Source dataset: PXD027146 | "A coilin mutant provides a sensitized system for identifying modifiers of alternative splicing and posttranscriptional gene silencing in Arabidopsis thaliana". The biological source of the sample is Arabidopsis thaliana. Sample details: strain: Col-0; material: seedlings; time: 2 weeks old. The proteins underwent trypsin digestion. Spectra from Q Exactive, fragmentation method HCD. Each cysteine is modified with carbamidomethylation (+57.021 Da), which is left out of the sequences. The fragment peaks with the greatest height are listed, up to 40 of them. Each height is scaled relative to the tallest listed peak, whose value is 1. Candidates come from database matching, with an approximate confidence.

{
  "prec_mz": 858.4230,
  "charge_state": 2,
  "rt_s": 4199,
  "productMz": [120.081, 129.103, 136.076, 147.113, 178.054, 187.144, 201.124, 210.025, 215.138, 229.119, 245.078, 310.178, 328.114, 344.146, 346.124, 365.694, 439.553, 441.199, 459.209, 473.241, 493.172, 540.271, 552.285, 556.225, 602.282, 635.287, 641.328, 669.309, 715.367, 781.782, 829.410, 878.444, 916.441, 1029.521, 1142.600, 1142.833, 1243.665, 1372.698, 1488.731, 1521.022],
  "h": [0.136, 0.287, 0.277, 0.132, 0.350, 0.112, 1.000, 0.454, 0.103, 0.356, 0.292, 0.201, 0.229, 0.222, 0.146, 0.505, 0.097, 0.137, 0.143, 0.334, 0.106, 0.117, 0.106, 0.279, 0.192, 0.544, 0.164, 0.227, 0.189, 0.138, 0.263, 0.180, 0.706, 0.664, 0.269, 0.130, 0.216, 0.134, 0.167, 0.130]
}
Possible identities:
1. DIDETLLSNIEYYK (firm, 99%)
Formula: C77H118N16O28
Mass error: +0.8 ppm
Explained intensity: 67%
Bond coverage: 12 of 13
Neutral mass: 1714.831 Da
Peptide ends: one end was not made by the enzyme
Order not shown by the fragments: D1-I2
Identified fragments:
m/z 147.113: y1
m/z 310.178: y2
m/z 473.241: y3
m/z 602.282: y4
m/z 715.367: y5
m/z 829.410: y6
m/z 916.441: y7
m/z 1029.521: y8
m/z 1142.600: y9
m/z 1243.665: y10
m/z 1372.698: y11
m/z 229.119: b2
m/z 344.146: b3
m/z 129.103: y1-H2O
m/z 556.225: b5-H2O
m/z 669.309: b6-H2O
m/z 201.124: a2
m/z 187.144: internal TL-CO
m/z 215.138: internal TL
m/z 245.078: internal DE
m/z 328.114: internal DET-H2O
m/z 346.124: internal DET
m/z 459.209: internal IDET
m/z 136.076: Imm-Y